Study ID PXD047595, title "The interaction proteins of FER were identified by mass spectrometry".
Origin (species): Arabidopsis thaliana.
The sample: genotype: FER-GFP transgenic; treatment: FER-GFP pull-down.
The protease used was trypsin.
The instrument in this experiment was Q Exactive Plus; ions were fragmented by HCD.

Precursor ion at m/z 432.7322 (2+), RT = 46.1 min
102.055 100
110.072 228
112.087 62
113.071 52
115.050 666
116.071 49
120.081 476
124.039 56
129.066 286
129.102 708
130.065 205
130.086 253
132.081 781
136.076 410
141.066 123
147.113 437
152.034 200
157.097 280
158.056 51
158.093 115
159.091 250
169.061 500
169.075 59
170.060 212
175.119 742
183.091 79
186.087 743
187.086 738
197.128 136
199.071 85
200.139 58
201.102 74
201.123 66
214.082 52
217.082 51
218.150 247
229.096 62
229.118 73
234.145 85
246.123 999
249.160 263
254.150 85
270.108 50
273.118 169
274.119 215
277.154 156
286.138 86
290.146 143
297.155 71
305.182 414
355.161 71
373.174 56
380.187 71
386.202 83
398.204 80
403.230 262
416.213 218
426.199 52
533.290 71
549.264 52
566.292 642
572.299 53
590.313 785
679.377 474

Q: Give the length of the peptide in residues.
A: The peptide is 7 residues long.

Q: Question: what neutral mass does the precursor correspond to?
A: It is 863.450 Da, since (m/z − 1.00728) × 2 gives that value.

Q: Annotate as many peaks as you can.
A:
mz,ion
175.119,y1 +R
290.146,y2 +D
403.230,y3 +I
566.292,y4 +Y
679.377,y5 +I
186.087,b2 +GQ
273.118,y2-NH3
386.202,y3-NH3
549.264,y4-NH3
169.061,b2-NH3
158.093,a2
112.087,imm. R-NH3
136.076,imm. Y

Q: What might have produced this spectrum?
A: GQIYIDR (high, 99%)

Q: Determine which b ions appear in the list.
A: b2.

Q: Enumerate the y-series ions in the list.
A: y1, y2, y3, y4 and y5.

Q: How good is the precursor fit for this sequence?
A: The theoretical m/z is 432.7323, which gives an error of -0.3 ppm.

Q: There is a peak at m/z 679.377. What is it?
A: The signal at m/z 679.377 corresponds to y5, namely the last 5 residues (IYIDR), charge 1+.